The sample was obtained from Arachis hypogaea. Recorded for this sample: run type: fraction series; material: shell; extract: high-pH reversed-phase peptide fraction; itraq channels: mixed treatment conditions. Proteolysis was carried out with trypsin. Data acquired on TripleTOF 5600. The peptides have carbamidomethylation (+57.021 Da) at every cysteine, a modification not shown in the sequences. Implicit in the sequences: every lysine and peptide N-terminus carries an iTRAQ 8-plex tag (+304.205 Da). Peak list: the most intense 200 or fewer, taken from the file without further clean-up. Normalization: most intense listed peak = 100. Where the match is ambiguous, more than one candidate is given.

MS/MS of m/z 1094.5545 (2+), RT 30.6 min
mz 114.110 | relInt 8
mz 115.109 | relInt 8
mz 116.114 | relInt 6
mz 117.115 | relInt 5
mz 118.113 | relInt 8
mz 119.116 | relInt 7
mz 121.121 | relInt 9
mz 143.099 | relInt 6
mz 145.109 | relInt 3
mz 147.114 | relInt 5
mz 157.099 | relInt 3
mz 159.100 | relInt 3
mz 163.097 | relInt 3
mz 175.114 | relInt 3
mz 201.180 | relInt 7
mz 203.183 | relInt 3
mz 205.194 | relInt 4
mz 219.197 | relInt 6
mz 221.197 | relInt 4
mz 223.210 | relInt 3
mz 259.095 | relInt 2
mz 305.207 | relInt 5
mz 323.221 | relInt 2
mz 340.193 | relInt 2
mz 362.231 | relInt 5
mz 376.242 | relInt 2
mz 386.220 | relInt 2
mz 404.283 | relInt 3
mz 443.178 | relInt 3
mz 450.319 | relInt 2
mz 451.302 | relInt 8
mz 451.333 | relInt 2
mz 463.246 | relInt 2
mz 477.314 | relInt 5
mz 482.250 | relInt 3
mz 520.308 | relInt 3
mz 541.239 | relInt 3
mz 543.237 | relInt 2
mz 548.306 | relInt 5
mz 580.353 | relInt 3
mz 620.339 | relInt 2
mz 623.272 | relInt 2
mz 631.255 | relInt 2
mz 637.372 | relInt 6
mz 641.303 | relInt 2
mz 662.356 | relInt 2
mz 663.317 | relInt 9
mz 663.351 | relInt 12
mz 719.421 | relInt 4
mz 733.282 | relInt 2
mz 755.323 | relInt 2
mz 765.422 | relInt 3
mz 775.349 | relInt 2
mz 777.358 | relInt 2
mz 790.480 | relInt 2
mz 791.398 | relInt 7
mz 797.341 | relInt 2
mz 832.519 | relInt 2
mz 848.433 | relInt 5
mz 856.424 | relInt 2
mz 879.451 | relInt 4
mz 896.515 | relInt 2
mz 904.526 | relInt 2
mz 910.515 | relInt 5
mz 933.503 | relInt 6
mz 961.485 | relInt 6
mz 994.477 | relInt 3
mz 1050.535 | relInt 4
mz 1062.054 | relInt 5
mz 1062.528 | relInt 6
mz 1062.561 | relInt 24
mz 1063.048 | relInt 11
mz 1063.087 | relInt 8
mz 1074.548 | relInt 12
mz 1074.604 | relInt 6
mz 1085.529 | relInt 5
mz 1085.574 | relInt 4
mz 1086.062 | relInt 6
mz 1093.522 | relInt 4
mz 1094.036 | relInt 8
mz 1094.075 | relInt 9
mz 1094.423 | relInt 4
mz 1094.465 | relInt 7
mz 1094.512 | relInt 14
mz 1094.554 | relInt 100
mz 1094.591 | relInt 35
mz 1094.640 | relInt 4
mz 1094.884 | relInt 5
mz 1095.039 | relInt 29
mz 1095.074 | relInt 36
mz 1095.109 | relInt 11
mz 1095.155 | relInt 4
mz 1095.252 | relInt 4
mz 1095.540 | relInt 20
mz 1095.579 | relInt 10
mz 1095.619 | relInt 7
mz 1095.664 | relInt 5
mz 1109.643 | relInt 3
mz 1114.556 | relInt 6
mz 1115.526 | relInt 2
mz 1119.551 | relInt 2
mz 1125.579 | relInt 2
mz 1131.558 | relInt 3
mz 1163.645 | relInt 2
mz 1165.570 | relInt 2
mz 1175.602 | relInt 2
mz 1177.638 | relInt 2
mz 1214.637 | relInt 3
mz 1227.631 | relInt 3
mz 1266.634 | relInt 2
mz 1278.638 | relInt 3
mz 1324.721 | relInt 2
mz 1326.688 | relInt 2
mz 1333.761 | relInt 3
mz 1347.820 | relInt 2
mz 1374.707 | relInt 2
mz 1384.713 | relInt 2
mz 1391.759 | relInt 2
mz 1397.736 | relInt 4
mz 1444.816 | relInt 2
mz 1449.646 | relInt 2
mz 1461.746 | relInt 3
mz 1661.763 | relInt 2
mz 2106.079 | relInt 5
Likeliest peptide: GWDQGLLGM[Oxidation]CLGEK (0.99)
Formula: C81[13C]14H154N24[15N]2O28S2; Calculated mass: 2187.1278 Da; Intensity explained: 23%; Cleavages seen: 10 of 13; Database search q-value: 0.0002; From protein: peptidylprolyl isomerase (Ahy_A04g019837, A0A445DGQ0); Location: 86-99; Taxon: Arachis hypogaea
What each peak is:
580.353,y2
637.372,y3
1114.556,y7
1227.631,y8
1397.736,y10
362.231,b1
548.306,b2
663.351,b3
791.398,b4
848.433,b5
961.485,b6
1074.604,b7
1278.638,b9
662.356,y9-NH3++
1214.637,b9-CH4SO
520.308,a2
933.503,a6
1062.561,precursor-CH4SO++
1085.574,precursor-H2O++
1086.062,precursor-NH3++
114.110,tag reporter
115.109,tag reporter
116.114,tag reporter
117.115,tag reporter
118.113,tag reporter
119.116,tag reporter
121.121,tag reporter